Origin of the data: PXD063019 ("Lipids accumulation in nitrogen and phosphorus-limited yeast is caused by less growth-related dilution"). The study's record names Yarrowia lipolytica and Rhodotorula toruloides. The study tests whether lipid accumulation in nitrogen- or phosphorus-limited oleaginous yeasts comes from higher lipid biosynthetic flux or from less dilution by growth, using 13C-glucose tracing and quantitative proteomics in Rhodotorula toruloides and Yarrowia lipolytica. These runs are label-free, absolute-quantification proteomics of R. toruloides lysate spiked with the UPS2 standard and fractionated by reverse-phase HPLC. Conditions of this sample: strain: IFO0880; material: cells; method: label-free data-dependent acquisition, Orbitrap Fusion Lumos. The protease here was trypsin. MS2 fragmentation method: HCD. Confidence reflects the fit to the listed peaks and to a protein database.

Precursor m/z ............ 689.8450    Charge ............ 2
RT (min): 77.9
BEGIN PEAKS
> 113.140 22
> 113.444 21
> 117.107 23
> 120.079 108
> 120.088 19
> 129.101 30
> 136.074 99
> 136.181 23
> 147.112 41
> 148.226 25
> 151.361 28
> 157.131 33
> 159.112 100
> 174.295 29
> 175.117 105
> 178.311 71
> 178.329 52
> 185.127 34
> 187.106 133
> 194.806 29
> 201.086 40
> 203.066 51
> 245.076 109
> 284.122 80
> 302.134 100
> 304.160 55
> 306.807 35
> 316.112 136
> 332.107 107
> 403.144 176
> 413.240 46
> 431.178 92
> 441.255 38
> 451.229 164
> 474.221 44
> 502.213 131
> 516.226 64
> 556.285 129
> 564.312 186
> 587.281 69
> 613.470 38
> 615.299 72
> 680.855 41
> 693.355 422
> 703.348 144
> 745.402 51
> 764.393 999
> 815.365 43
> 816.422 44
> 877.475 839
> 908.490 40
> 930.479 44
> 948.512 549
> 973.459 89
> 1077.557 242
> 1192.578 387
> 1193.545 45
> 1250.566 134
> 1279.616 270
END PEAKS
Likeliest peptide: VSDEALAELFER, probability 0.99
Calculated mass: 1377.6776 Da
Explained intensity: 79%
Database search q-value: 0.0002
Peaks accounted for:
BEGIN PEAKS
> 113.140 22 = ?
> 113.444 21 = ?
> 117.107 23 = ?
> 120.079 108 = immonium F
> 120.088 19 = ?
> 129.101 30 = ?
> 136.074 99 = ?
> 136.181 23 = ?
> 147.112 41 = ?
> 148.226 25 = ?
> 151.361 28 = ?
> 157.131 33 = int(AL-CO)
> 159.112 100 = a2
> 174.295 29 = ?
> 175.117 105 = y1
> 178.311 71 = ?
> 178.329 52 = ?
> 185.127 34 = int(AL)
> 187.106 133 = b2
> 194.806 29 = ?
> 201.086 40 = int(EA)
> 203.066 51 = int(SD)
> 245.076 109 = int(DE)
> 284.122 80 = b3-H2O
> 302.134 100 = b3
> 304.160 55 = y2
> 306.807 35 = ?
> 316.112 136 = int(DEA)
> 332.107 107 = int(SDE)
> 403.144 176 = int(SDEA)
> 413.240 46 = ?
> 431.178 92 = b4
> 441.255 38 = ?
> 451.229 164 = y3
> 474.221 44 = a5
> 502.213 131 = b5
> 516.226 64 = ?
> 556.285 129 = ?
> 564.312 186 = y4
> 587.281 69 = ?
> 613.470 38 = ?
> 615.299 72 = b6
> 680.855 41 = ?
> 693.355 422 = y5
> 703.348 144 = ?
> 745.402 51 = ?
> 764.393 999 = y6
> 815.365 43 = b8
> 816.422 44 = ?
> 877.475 839 = y7
> 908.490 40 = ?
> 930.479 44 = ?
> 948.512 549 = y8
> 973.459 89 = ?
> 1077.557 242 = y9
> 1192.578 387 = y10
> 1193.545 45 = ?
> 1250.566 134 = ?
> 1279.616 270 = y11
END PEAKS